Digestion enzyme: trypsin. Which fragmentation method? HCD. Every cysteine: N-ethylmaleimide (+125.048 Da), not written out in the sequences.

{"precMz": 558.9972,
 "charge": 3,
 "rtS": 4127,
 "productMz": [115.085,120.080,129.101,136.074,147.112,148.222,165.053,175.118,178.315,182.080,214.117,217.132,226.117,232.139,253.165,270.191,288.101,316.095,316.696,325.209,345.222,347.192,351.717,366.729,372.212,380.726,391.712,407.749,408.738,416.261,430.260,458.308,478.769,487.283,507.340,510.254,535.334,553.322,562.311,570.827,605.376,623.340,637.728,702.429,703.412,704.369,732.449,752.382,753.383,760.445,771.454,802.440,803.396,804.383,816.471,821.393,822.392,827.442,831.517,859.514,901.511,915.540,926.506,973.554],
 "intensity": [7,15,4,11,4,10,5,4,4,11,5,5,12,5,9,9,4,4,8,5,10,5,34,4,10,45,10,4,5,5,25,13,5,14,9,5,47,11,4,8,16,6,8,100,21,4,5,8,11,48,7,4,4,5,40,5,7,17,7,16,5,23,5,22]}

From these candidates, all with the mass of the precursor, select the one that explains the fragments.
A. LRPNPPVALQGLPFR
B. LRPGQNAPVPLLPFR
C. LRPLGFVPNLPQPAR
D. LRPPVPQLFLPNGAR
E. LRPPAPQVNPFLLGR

E. Matched b and y ions stand at 4 for A, 3 for B, 3 for C, 3 for D and 20 for E.

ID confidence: firm
Peak assignments:
120.080 F immonium
175.118 y1
214.117 int. VN
226.117 int. PQ
232.139 y2
253.165 b2-NH3
270.191 b2
316.696 b6^2+
345.222 y3
351.717 y6^2+
372.212 b7-NH3^2+
380.726 b7^2+
408.738 y7^2+
430.260 b8^2+
458.308 y4
478.769 b9-NH3^2+
487.283 b9^2+
507.340 a5
535.334 b5
553.322 parent-NH3^3+
562.311 y10-NH3^2+
570.827 y10^2+
605.376 y5
702.429 y6
732.449 a7
760.445 b7
816.471 y7
831.517 a8
859.514 b8
915.540 y8
973.554 b9